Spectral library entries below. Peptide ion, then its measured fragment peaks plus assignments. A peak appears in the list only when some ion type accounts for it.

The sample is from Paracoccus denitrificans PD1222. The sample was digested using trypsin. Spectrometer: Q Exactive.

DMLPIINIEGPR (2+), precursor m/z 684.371
104.0538: 8 immonium M
175.1197: 23 y(1)+
183.1496: 46 int. LP-CO
211.1447: 36 int. LP
219.0804: 58 a(2)+
228.1346: 4 int. IN
247.0750: 93 b(2)+
324.2295: 8 int. LPI
329.1938: 19 y(3)+
360.1586: 9 b(3)+
438.2715: 3 int. PIIN
457.2114: 3 b(4)+
458.2364: 8 y(4)+
504.7968: 30 y(9)++
551.3572: 3 int. PIINI
571.3207: 7 y(5)+
798.4481: 47 y(7)+
911.5297: 15 y(8)+
1008.5849: 100 y(9)+
P(correct): 99%

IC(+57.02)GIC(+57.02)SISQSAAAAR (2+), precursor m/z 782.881
175.1190: 32 y(1)+
218.0599: 11 int. C(+57.02)G
246.1277: 12 a(2)+
246.1553: 11 y(2)+
274.1213: 55 b(2)+
331.1432: 100 b(3)+
416.2332: 34 a(4)+
444.2303: 12 b(4)+
761.3871: 73 y(8)+
874.4712: 24 y(9)+
961.5049: 42 y(10)+
1121.5354: 97 y(11)+
1291.6328: 58 y(13)+
P(correct): 99%

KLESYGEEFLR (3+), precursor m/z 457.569
102.0556: 54 immonium E
120.0813: 43 immonium F
136.0759: 100 immonium Y
175.1191: 81 y(1)+
288.2032: 26 y(2)+
435.2716: 48 y(3)+
440.2533: 12 b(4)-H2O+
546.3026: 12 y(4)-H2O+
564.3146: 47 y(4)+
678.3429: 11 b(6)+
693.3563: 10 y(5)+
750.3735: 14 y(6)+
P(correct): 99%

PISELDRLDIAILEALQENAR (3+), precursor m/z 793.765
175.1196: 21 y(1)+
183.1496: 88 a(2)+
211.1449: 46 b(2)+
215.1407: 13 int. EL-CO
243.1342: 37 int. EL
314.1706: 11 int. LEA
360.1981: 12 y(3)+
489.2444: 34 y(4)+
520.2740: 49 b(9)++
576.8176: 38 b(10)++
612.3367: 53 b(11)++
617.3013: 88 y(5)+
730.3879: 70 y(6)+
801.4211: 78 y(7)+
930.4644: 100 y(8)+
1039.5339: 19 b(9)+
1043.5480: 59 y(9)+
1085.0725: 29 y(19)++
1152.6205: 18 b(10)+
1156.6440: 14 y(10)+
1223.6583: 85 b(11)+
1336.7565: 60 b(12)+
P(correct): 99%

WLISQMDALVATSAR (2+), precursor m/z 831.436
157.1337: 5 int. AL-CO
159.0918: 17 immonium W
175.1196: 12 y(1)+
185.1295: 4 int. AL
185.1650: 14 int. LV-CO
201.1243: 3 int. IS
213.1600: 12 int. LV
272.1759: 100 a(2)+
284.1967: 14 int. ALV
300.1712: 88 b(2)+
333.1886: 5 y(3)+
434.2375: 7 y(4)+
505.2736: 20 y(5)+
604.3425: 18 y(6)+
717.4240: 11 y(7)+
788.4615: 20 y(8)+
903.4888: 31 y(9)+
1017.5184: 3 y(10)-NH3+
1034.5337: 34 y(10)+
1162.5883: 17 y(11)+
1249.6259: 74 y(12)+
1345.6923: 4 y(13)-NH3+
1362.7072: 50 y(13)+
P(correct): 99%